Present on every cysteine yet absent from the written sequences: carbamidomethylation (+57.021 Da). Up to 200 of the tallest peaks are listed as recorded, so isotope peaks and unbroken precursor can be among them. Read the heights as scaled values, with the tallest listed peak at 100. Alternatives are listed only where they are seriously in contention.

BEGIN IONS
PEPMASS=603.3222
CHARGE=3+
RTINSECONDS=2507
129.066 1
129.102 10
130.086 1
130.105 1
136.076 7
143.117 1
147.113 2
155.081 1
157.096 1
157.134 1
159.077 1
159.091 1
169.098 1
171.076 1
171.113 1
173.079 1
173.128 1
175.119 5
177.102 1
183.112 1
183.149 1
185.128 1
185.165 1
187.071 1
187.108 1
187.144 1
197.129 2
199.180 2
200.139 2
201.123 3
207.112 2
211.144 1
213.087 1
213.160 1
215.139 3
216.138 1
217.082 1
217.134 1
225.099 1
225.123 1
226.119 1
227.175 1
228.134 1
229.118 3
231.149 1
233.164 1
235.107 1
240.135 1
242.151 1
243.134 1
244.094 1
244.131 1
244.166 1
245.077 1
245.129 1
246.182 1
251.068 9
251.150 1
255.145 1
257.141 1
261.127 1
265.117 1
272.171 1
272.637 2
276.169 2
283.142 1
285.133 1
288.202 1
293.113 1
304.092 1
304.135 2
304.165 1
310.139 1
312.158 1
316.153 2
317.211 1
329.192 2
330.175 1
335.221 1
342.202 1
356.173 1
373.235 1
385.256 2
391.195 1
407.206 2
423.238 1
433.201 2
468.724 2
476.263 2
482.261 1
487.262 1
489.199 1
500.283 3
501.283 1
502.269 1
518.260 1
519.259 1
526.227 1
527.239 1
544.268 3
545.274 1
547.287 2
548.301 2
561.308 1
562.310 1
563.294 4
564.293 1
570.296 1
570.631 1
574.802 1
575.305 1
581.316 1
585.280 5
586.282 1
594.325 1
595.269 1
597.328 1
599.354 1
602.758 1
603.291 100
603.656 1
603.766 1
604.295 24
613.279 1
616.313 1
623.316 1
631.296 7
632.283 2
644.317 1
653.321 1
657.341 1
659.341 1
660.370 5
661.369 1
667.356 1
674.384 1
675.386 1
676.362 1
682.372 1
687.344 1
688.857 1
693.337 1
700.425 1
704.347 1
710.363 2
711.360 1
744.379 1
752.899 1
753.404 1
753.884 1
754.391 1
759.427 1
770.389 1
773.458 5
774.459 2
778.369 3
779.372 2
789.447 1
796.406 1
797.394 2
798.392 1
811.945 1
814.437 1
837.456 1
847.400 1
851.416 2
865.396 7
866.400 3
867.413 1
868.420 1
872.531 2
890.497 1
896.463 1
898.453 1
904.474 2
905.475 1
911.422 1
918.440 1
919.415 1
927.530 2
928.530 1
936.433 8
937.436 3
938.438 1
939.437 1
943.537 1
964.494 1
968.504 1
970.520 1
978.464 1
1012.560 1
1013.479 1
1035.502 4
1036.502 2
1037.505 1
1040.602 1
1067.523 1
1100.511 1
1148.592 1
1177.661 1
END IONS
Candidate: VGFKDIIVASFSHMTR
Chance of being right: 99%
Not ruled out: none close
Modified residues: none | Precursor error: -0.2 ppm | Matched intensity: 27% | Measured neutral mass: 1806.945 Da | Residues whose order the peaks leave open: none
Explained peaks:
y1: 175.119
y2: 276.169
y3: 407.206
y4: 544.268
y4(2+): 272.637
y5: 631.296
y5(2+): 316.153
y6: 778.369
y7: 865.396
y7(2+): 433.201
y8: 936.433
y8(2+): 468.724
y9: 1035.502
y9(2+): 518.260
y10: 1148.592
y10(2+): 574.802
y12(2+): 688.857
y13(2+): 752.899
y13(3+): 502.269
y15(3+): 570.296
b2: 157.096
b3: 304.165
b5: 547.287
b6: 660.370
b7: 773.458
b8: 872.531
b11: 1177.661
y4-NH3: 527.239
y5-H2O: 613.279
y7-H2O: 847.400
y8-H2O: 918.440
y8-NH3: 919.415
y13-NH3(2+): 744.379
a2: 129.102
precursor-H2O(3+): 597.328
precursor(2+): 904.474
int(DII): 342.202
int(FKD): 391.195
a2 isotope: 130.105
y4 isotope: 545.274
y15(3+) isotope: 570.631
y10(2+) isotope: 575.305
b6 isotope: 661.369
y13(2+) isotope: 753.404
b7 isotope: 774.459
y6 isotope: 779.372
y7 isotope: 866.400
y8 isotope: 937.436
y8 2nd isotope: 938.438
y8 3rd isotope: 939.437
y9 isotope: 1036.502
y9 2nd isotope: 1037.505

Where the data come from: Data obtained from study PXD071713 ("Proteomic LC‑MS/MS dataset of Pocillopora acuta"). Origin (species): Pocillopora acuta. Experimental condition: material: whole larvae (pool of 10); time: stage 4 settler. Digestion of the proteins employed trypsin. MS2 spectra: HCD, acquired on Q Exactive HF.